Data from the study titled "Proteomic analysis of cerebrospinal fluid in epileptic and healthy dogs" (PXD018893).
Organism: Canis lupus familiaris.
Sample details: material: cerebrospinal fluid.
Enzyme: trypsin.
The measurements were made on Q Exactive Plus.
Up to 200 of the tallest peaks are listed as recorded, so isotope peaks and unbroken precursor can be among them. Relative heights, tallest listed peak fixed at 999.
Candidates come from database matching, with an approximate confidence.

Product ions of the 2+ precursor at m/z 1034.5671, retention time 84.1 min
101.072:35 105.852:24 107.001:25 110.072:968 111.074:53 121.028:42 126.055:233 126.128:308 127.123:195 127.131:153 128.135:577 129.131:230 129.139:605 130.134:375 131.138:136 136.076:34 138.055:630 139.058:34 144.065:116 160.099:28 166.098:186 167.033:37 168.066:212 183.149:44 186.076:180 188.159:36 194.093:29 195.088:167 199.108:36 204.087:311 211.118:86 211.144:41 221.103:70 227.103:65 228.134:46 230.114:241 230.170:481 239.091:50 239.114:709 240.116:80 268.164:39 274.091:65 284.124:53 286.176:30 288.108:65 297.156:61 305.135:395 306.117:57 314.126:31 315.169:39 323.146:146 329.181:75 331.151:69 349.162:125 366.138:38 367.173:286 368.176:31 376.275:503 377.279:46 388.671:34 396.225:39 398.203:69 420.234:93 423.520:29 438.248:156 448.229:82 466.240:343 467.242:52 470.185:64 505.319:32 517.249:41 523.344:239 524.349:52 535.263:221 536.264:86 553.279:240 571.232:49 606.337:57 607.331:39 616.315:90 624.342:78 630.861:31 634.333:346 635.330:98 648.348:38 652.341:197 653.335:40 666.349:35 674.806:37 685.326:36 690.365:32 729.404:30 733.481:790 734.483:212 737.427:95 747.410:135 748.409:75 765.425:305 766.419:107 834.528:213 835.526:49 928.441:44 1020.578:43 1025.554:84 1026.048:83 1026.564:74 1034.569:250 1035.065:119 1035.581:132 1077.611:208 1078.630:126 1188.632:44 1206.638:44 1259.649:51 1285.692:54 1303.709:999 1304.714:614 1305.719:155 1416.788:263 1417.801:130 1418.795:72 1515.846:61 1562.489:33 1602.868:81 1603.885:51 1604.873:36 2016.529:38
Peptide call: HTQVSVLPEGGETPLFK[+229.1629]
Estimated probability: 0.99
PTMs: a TMT 6/10/11-plex tag on K17
Chemical formula: C91[13C]4H151N22[15N]O28
Theoretical neutral mass: 2067.1203 Da
Precursor mass error: -0.3 ppm
Explained intensity: 72%
Cleavages seen: 10 of 16
Species: Canis lupus
Measured neutral mass: 2067.120 Da
Identified fragments: 1303.709 is y10, 110.072 is imm H, 733.481 is y4, 239.114 is b2, 1304.714 is y10 isotope, 129.139 is reporter, 128.135 is reporter, 376.275 is y1, 230.170 is whole tag, 130.134 is reporter, 634.333 is b6-H2O, 466.240 is b4, 126.128 is reporter, 765.425 is b7, 367.173 is b3, 1416.788 is y11, 1034.569 is p++, 230.114 is internal TQ, 523.344 is y2, 129.131 is reporter, 535.263 is b5-H2O, 834.528 is y5, 734.483 is y4 isotope, 1077.611 is y8, 652.341 is b6, 127.123 is reporter, 438.248 is a4, 1305.719 is y10 2nd isotope, 127.131 is reporter, 131.138 is reporter, 747.410 is b7-H2O, 1417.801 is y11 isotope, 349.162 is b3-H2O, 1035.065 is p++ isotope, 737.427 is a7, 536.264 is b5-H2O isotope, 211.118 is a2, 1025.554 is p-H2O++, 1026.048 is p-H2O++ isotope, 448.229 is b4-H2O, 240.116 is b2 isotope, 624.342 is a6, 329.181 is internal TQV, 748.409 is b7-H2O isotope, 1418.795 is y11 2nd isotope, 221.103 is b2-H2O, 227.103 is internal PE, 470.185 is internal PEGGE, 297.156 is internal QVS-H2O, 1285.692 is y10-H2O, 111.074 is imm H isotope, 284.124 is internal PEG, 524.349 is y2 isotope, 467.242 is b4 isotope, 835.526 is y5 isotope, 571.232 is internal PEGGET, 377.279 is y1 isotope, 228.134 is internal QV, 183.149 is internal LP-CO, 211.144 is internal LP, 315.169 is internal QVS, 268.164 is internal VSV-H2O, 199.108 is internal TP, 101.072 is imm Q, 368.176 is b3 isotope, 286.176 is internal VSV